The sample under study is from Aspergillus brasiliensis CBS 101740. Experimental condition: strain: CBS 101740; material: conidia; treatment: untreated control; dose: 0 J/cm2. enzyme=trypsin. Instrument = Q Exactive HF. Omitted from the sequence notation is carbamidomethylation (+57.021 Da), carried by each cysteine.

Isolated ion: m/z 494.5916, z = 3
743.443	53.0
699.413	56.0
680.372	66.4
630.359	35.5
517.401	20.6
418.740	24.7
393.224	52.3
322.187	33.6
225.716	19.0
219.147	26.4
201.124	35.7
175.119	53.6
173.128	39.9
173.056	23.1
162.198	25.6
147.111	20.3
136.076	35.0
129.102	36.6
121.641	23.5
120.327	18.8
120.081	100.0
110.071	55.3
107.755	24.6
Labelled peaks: y1 175.12; y2 322.19; y3 393.22; y6 680.37; b2 173.06; imm. F 120.08
Top hit: GDSIINTTSTVAFR, very likely, 90%
Chemical formula: C63H104N18O23; Monoisotopic mass: 1480.7522 Da; Error: +0.5 ppm; Cleavages seen: 5 of 13; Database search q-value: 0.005; From protein: Oxidoreductase (ASPBRDRAFT_176417, A0A1L9UMG6); Position in protein: 184-197; Organism: Aspergillus brasiliensis; Order taken from the database: G1-D2, S3-T8, S9-V11